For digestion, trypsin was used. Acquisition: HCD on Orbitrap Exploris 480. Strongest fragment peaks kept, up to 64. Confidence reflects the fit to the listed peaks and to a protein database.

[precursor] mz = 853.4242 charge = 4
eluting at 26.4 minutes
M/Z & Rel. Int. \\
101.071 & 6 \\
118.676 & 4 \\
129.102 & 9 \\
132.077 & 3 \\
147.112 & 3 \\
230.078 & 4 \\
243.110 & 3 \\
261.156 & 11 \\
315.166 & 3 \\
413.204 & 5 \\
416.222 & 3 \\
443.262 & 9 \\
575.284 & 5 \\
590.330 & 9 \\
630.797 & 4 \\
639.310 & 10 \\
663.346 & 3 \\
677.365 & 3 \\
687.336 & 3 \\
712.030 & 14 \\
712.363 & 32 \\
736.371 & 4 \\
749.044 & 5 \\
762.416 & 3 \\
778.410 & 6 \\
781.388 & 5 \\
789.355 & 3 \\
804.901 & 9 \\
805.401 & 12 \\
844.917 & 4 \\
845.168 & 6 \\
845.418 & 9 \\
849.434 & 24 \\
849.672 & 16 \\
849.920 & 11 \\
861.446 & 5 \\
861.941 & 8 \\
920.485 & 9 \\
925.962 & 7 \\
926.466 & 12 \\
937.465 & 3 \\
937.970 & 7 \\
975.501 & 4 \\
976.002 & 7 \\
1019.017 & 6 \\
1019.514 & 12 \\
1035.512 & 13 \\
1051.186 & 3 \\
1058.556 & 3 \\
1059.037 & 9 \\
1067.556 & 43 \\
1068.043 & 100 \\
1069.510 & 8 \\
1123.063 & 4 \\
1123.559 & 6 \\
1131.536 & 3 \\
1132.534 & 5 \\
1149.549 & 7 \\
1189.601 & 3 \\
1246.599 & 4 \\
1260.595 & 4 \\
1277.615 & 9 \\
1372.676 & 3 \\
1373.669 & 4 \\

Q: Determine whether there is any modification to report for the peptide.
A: No, nothing to report.

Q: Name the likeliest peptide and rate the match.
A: {"KSQVFSTAADNQPSVEIHVLQGERPMANDNK": 0.99}

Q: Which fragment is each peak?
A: 147.112 y1, 261.156 y2, 789.355 y7, 1131.536 y10, 1372.676 y12, 736.371 y13^2, 804.901 y14^2, 861.446 y15^2, 925.962 y16^2, 975.501 y17^2, 1019.017 y18^2, 1067.556 y19^2, 712.030 y19^3, 443.262 b4, 590.330 b5, 677.365 b6, 778.410 b7, 920.485 b9, 1035.512 b10, 1149.549 b11, 575.284 b11^2, 1277.615 b12, 639.310 b12^2, 845.418 b16^2, 129.102 y1-H2O, 1059.037 y19-NH3^2, 1123.063 y20-NH3^2, 416.222 b8-H2O^2, 1132.534 b11-NH3, 1260.595 b12-NH3, 630.797 b12-NH3^2, 1068.043 b20-NH3^2, 230.078 int. DN, 243.110 int. NQ, 315.166 int. SQV, 413.204 int. PSVE, 663.346 int. PSVEIH, 101.071 immonium Q, 712.363 y19^3 M+1, 805.401 y14^2 M+1, 861.941 y15^2 M+1, 926.466 y16^2 M+1, 976.002 y17^2 M+1, 1019.514 y18^2 M+1, 1123.559 y20-NH3^2 M+1, 1373.669 y12 M+1

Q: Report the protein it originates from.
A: Chaperone protein DnaK (dnaK, F0RAD4, Cellulophaga lytica), residues 416 to 446.

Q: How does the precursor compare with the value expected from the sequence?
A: Compared with the calculated m/z (853.4244), the error amounts to -0.2 ppm.

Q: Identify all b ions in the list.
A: b4, b5, b6, b7, b9, b10, b11, b12 and b16.

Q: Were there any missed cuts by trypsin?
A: Total missed: 1 (after K1).